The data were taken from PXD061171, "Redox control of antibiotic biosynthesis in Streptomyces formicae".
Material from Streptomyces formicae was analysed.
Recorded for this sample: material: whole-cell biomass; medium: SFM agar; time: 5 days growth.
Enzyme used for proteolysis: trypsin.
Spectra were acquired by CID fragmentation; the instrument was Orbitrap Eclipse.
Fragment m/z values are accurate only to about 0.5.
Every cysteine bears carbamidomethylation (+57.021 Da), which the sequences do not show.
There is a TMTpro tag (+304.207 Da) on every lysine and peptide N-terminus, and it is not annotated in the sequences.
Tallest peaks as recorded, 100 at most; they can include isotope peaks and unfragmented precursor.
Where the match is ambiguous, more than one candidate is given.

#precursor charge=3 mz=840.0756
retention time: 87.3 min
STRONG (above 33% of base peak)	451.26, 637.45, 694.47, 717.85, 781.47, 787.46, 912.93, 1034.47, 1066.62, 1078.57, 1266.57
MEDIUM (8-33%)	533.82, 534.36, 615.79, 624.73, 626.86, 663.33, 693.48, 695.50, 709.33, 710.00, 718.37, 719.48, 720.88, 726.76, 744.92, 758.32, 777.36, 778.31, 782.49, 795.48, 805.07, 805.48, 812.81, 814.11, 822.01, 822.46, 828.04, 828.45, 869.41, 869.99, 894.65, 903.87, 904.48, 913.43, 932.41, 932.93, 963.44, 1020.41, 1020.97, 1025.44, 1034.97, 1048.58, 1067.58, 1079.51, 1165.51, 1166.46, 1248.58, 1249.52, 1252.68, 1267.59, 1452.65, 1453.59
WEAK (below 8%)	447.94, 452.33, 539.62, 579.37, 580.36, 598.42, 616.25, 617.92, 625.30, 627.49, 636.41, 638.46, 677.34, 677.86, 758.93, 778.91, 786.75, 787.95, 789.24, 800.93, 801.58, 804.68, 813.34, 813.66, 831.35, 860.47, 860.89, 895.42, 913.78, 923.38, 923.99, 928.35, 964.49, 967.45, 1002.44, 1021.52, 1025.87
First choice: GDGENWDSTWN[Deamidated]GLSGWK
Estimated confidence: strong
PTMs: deamidation on N11
Formula: C100[13C]14H162N24[15N]4O36
Monoisotopic mass: 2517.2058 Da
Error: -0.3 ppm
Share of listed intensity explained: 63%
Backbone bonds with an ion: 13 of 16
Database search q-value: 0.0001
From protein: Lipase (Secreted protein) (KY5_0236, A0A291Q182)
Taxon: Streptomyces formicae
Order not shown by the fragments: G1-G3, N11-G12
Annotation:
451.26: y1
637.45: y2
694.47: y3
781.47: y4
894.65: y5
447.94: y5++
1066.62: y7
533.82: y7++
1252.68: y8
626.86: y8++
720.88: y10++
534.36: b3
663.33: b4
777.36: b5
963.44: b6
1078.57: b7
1165.51: b8
1266.57: b9
1452.65: b10
726.76: b10++
812.81: b12++
869.41: b13++
912.93: b14++
1034.47: b16++
1048.58: y7-H2O
1248.58: b9-H2O
717.85: b10-H2O++
860.47: b13-H2O++
903.87: b14-H2O++
932.41: b15-H2O++
1025.44: b16-H2O++
452.33: y1 isotope
638.46: y2 isotope
695.50: y3 isotope
782.49: y4 isotope
964.49: b6 isotope
1067.58: y7 isotope
1079.51: b7 isotope
1166.46: b8 isotope
1249.52: b9-H2O isotope
1267.59: b9 isotope
1453.59: b10 isotope